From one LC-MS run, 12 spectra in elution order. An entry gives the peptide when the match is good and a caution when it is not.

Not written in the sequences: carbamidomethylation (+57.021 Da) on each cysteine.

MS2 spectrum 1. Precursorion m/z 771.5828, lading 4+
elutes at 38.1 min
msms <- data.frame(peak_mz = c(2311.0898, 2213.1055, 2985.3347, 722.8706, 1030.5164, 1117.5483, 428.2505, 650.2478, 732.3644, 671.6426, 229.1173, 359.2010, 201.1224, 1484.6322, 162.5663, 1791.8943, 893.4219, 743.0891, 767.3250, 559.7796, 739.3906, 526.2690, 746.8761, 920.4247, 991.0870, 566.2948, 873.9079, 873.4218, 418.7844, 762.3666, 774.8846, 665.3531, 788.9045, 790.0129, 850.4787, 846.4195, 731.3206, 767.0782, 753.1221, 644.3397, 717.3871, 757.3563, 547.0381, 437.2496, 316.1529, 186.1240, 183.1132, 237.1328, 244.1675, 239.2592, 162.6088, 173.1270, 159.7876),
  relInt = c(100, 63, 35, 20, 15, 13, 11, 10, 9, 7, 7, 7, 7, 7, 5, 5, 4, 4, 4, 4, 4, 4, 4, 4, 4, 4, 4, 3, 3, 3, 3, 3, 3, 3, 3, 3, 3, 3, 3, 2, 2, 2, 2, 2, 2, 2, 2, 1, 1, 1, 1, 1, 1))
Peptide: LDSADVDHS(ph)ENEDISMKSPSETEKPSR, probability 80% or LDS(ph)ADVDHSENEDISMKSPSETEKPSR, probability 10%
Same sequence; the site is what is uncertain.
Neutral mass: 3082.302 Da
Matched peaks under the best match: a2 201.1224 | b2 229.1173 | b3 316.1529 | y3 359.2010 | y14³⁺ 526.2690 | y6 717.3871 | y13²⁺ 732.3644 | precursor-H2O⁴⁺ 767.0782 | precursor-NH3⁴⁺ 767.3250 | y14²⁺ 788.9045 | y20³⁺ 790.0129 | y7 846.4195 | y9 1030.5164 | y10 1117.5483

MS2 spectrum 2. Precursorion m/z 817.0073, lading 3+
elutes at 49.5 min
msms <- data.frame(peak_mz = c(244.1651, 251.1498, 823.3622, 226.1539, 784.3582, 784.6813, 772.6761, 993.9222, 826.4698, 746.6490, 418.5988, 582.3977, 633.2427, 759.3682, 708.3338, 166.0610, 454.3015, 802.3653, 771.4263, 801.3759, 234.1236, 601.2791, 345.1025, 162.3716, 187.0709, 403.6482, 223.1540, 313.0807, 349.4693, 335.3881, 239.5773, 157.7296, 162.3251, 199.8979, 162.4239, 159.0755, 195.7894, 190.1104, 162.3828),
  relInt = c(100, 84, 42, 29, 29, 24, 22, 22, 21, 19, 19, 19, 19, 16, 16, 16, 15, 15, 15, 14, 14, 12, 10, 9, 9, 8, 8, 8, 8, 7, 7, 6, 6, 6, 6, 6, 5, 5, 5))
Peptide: LHNDDLDES(ph)EDEMEDKPIPK, probability 90%
Error: -1.6 ppm
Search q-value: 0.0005
Neutral mass: 2448.000 Da
Matched peaks: a2 223.1540 | y2-H2O 226.1539 | y2 244.1651 | b2 251.1498 | int(NDD) 345.1025 | y4 454.3015 | y5 582.3977 | b11-H3PO4²⁺ 633.2427 | b6 708.3338 | precursor-H3PO4³⁺ 784.3582 | b7 823.3622 | y7 826.4698 | y17-H3PO4²⁺ 993.9222

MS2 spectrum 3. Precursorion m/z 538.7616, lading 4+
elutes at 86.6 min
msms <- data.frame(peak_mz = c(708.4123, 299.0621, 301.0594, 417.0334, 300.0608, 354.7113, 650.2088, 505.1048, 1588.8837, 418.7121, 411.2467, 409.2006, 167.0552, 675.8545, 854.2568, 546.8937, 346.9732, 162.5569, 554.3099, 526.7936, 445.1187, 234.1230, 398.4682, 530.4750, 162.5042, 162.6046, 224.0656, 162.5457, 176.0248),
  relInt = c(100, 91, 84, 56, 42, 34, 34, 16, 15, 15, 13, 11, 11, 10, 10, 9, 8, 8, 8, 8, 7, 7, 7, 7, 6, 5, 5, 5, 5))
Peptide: YKDANIMS(ph)PGSSLPSLHVR, probability 55%
Neutral mass: 2151.017 Da
Matched peaks: y6²⁺ 354.7113 | y3 411.2467 | y10²⁺ 526.7936 | y6 708.4123

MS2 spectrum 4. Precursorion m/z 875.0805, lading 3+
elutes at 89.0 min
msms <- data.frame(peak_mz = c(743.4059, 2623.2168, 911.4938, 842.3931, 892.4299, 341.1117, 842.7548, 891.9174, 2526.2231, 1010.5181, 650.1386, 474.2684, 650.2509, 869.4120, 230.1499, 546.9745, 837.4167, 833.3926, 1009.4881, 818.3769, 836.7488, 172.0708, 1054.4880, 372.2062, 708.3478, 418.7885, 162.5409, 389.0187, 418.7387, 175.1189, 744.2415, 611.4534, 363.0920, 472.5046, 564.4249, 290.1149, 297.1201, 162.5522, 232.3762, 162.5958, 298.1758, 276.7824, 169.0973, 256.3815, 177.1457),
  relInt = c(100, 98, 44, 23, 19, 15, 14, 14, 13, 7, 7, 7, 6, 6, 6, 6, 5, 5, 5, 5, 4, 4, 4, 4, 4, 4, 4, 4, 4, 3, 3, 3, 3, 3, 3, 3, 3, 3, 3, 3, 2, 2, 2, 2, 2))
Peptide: GNYDGPVHDVISMTKS(ph)VPATPTTR, probability 85%
Error: +1.8 ppm
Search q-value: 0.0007
Neutral mass: 2622.220 Da
Matched peaks: int(PA) 169.0973 | b2 172.0708 | y1 175.1189 | int(TK) 230.1499 | y7²⁺ 372.2062 | y4 474.2684 | y7 743.4059 | b16-H3PO4²⁺ 842.3931 | precursor-NH3³⁺ 869.4120 | b17-H3PO4²⁺ 891.9174 | y16²⁺ 892.4299 | y9-H3PO4 911.4938 | y9 1009.4881 | y18²⁺ 1010.5181 | precursor 2623.2168

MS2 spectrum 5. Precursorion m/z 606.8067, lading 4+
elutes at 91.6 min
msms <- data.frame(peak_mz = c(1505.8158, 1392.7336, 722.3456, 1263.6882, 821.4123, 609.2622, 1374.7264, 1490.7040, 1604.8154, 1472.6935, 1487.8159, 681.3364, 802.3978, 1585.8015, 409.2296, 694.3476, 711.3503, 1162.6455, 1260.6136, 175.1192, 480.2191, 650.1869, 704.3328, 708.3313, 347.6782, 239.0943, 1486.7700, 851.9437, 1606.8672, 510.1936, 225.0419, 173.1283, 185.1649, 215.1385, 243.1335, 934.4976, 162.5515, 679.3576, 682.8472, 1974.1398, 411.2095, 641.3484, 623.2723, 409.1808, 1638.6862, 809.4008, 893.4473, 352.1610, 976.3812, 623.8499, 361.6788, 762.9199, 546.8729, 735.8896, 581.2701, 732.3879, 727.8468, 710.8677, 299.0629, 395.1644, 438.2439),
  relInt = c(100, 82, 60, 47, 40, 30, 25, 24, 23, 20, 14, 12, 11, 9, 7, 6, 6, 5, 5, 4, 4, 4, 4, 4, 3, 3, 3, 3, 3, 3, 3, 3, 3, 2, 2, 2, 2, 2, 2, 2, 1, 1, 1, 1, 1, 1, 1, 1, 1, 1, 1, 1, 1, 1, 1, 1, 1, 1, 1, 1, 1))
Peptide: VDHGAEIVIETLRLS(ph)GGTSPHR, probability 85% or VDHGAEIVIETLRLSGGTS(ph)PHR, probability 10%
Same sequence; the site is what is uncertain.
Error: +0.8 ppm
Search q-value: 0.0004
Neutral mass: 2423.198 Da
Matched peaks under the best match: y1 175.1192 | int(TL) 215.1385 | int(EI) 243.1335 | b3 352.1610 | b7²⁺ 361.6788 | int(HGAE) 395.1644 | b4 409.1808 | y3 409.2296 | b8²⁺ 411.2095 | b5 480.2191 | a6 581.2701 | b6 609.2622 | y12²⁺ 681.3364 | a7 694.3476 | b7-H2O 704.3328 | y7 711.3503 | b7 722.3456 | y14²⁺ 802.3978 | b8 821.4123 | y15²⁺ 851.9437 | y9-H3PO4 893.4473 | b9 934.4976 | y11-H3PO4 1162.6455 | y11 1260.6136 | y12-H3PO4 1263.6882 | y13-H3PO4 1392.7336 | y13-H2O 1472.6935 | y13 1490.7040 | y14-H3PO4 1505.8158

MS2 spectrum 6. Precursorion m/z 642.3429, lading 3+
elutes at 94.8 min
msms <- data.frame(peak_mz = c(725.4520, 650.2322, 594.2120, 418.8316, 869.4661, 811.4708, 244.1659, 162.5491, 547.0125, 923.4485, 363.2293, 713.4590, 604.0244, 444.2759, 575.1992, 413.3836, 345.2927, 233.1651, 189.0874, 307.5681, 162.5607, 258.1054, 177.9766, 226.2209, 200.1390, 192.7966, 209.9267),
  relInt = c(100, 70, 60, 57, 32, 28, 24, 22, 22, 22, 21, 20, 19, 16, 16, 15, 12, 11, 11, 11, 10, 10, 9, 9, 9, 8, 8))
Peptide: STSGS(ph)PSKFKLPAISLPK, probability 45% or STSGSPS(ph)KFKLPAISLPK, probability 20% or STS(ph)GSPSKFKLPAISLPK, probability 20%
Same sequence; the site is what is uncertain.
Neutral mass: 1924.007 Da
Matched peaks under the best match: b2 189.0874 | y2 244.1659 | b3-H2O 258.1054 | y7²⁺ 363.2293 | y4 444.2759 | y13²⁺ 713.4590 | y7 725.4520

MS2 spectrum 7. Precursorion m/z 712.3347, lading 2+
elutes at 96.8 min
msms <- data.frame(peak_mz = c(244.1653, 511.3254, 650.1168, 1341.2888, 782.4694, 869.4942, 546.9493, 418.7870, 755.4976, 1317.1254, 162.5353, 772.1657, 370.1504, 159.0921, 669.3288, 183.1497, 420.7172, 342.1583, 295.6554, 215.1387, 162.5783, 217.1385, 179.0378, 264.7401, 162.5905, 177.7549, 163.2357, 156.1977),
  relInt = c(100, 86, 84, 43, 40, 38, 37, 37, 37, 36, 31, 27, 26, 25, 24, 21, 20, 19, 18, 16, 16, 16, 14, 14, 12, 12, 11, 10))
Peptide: NS(ph)WSSSALPAVPK, probability 70% or NSWS(ph)SSALPAVPK, probability 20%
Same sequence; the site is what is uncertain.
Neutral mass: 1422.655 Da
Matched peaks under the best match: W immonium 159.0921 | y2 244.1653 | b3-H3PO4 370.1504 | y5 511.3254 | y8 782.4694 | y9 869.4942

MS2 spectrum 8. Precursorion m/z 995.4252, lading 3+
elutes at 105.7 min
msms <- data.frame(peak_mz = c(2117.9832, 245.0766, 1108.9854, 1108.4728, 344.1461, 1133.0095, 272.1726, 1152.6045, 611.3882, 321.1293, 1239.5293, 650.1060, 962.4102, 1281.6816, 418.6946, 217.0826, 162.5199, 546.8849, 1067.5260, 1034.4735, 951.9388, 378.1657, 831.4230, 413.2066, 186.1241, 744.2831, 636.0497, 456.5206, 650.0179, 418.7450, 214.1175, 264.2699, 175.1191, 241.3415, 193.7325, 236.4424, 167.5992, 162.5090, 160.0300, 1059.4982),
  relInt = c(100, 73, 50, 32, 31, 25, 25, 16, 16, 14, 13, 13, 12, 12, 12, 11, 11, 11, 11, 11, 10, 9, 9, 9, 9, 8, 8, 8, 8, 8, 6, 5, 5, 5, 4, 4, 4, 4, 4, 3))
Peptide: DEVYDFPTDVQGESALSDSPHQQS(ph)PR, probability 80% or DEVYDFPTDVQGESALSDS(ph)PHQQSPR, probability 5%
Same sequence; the site is what is uncertain.
Neutral mass: 2983.254 Da
Matched peaks under the best match: y1 175.1191 | a2 217.0826 | b2 245.0766 | y2 272.1726 | b3 344.1461 | int(VYD) 378.1657 | int(PTDV) 413.2066 | y7-H3PO4 831.4230 | y20-H3PO4²⁺ 1059.4982 | y20²⁺ 1108.4728 | y22²⁺ 1239.5293 | y20-H3PO4 2117.9832

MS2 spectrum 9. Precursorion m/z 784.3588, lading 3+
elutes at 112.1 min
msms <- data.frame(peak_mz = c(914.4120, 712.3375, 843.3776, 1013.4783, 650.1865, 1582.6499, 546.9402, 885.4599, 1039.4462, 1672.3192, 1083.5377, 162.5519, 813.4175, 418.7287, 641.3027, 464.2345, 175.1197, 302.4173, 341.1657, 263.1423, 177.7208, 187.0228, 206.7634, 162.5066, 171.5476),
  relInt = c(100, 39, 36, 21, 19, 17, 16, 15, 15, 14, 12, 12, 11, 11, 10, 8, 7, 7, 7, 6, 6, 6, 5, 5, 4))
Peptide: KTS(ph)GIIEDDVEAVAMAEEAHR, probability 45% or KT(ph)SGIIEDDVEAVAMAEEAHR, probability 45%
Same sequence; the site is what is uncertain.
Neutral mass: 2350.055 Da
Matched peaks under the best match: y1 175.1197 | y5 641.3027 | y6 712.3375 | y7 843.3776 | y8 914.4120 | y9 1013.4783 | b9 1039.4462

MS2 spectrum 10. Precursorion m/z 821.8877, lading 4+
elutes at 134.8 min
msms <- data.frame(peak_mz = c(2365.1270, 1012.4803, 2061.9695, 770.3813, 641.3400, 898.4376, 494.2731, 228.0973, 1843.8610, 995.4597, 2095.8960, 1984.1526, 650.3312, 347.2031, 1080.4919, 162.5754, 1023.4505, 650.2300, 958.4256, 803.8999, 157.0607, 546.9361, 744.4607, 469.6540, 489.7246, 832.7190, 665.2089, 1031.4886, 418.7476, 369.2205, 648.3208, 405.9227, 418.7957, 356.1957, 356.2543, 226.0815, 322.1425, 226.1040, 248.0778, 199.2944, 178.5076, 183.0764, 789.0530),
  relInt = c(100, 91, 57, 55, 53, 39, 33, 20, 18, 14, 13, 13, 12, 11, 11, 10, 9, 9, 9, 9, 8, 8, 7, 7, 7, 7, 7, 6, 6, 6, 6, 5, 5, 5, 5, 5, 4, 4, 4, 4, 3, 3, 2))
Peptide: S(ph)SAPAPRLSYDKVDFSSAEAINQEFFATR, probability 35% or SS(ph)APAPRLSYDKVDFSSAEAINQEFFATR, probability 30% or SSAPAPRLSYDKVDFS(ph)SAEAINQEFFATR, probability 10% or SSAPAPRLS(ph)YDKVDFSSAEAINQEFFATR, probability 5%
Same sequence; the site is what is uncertain.
Neutral mass: 3283.522 Da
Matched peaks under the best match: b2-H3PO4 157.0607 | b3-H3PO4 228.0973 | y3 347.2031 | y4 494.2731 | y5 641.3400 | y6 770.3813 | y7 898.4376 | y8-NH3 995.4597 | y8 1012.4803 | b20-H3PO4²⁺ 1031.4886 | b20²⁺ 1080.4919 | b20-H3PO4 2061.9695

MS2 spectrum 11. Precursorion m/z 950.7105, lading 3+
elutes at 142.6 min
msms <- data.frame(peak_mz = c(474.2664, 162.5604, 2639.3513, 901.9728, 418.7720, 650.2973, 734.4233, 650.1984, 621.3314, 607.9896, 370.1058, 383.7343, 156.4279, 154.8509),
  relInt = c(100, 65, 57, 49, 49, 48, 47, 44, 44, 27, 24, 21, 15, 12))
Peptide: no confident match
Neutral mass: 2849.110 Da

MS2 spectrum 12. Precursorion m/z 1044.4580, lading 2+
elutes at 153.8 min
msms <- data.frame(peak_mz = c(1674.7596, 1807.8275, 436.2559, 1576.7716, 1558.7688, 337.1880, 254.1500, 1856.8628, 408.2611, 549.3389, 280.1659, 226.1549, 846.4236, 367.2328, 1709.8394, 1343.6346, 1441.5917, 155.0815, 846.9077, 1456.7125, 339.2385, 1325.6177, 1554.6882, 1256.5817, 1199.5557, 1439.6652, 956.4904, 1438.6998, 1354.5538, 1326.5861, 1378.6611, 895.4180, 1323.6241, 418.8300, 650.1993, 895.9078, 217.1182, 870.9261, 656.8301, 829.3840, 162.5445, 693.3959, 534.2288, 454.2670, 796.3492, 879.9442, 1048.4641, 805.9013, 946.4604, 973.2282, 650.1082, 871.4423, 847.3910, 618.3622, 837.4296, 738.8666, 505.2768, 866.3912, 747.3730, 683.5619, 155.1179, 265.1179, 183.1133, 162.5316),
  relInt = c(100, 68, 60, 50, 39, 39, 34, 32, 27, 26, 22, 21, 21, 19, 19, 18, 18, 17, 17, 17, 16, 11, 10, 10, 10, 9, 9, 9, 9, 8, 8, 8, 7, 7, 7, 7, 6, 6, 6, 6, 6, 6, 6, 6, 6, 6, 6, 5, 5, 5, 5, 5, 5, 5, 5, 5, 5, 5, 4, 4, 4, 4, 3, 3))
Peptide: S(ph)LPGVLSGSSS(ph)PHLGTAYTP, probability 65% or S(ph)LPGVLSGS(ph)SSPHLGTAYTP, probability 15% or S(ph)LPGVLSGSS(ph)SPHLGTAYTP, probability 15%
Same sequence; the site is what is uncertain.
Neutral mass: 2086.901 Da
Matched peaks under the best match: b2-H3PO4 183.1133 | y2 217.1182 | int(PGV) 254.1500 | b3-H3PO4 280.1659 | b4-H3PO4 337.1880 | int(LPGV) 367.2328 | b5-H3PO4 436.2559 | int(PGVLS) 454.2670 | b5 534.2288 | b6-H3PO4 549.3389 | b8-H3PO4 693.3959 | y18-H2O²⁺ 895.4180 | y9 956.4904 | y12-H3PO4 1199.5557 | y13-H3PO4 1256.5817 | y14-H3PO4 1343.6346 | y13 1354.5538 | b15-H3PO4 1438.6998 | y14 1441.5917 | y15-H3PO4 1456.7125 | y15 1554.6882 | y18-H3PO4 1709.8394 | y18 1807.8275

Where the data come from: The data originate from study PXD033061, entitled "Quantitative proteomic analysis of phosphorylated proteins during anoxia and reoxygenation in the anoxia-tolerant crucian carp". Species sampled: Carassius carassius. The study asks how protein phosphorylation in the brain and liver of the anoxia-tolerant crucian carp changes during anoxia and reoxygenation. Fish were kept 5 days in normoxia, 5 days in anoxia, or 5 days in anoxia followed by 1 day of reoxygenation, and phosphopeptides were quantified label-free. This deposit holds only brain runs. Sample details: material: brain; extract: phosphopeptides (TiO2 enrichment). Proteolysis was carried out with trypsin. For these measurements the instrument was Q Exactive.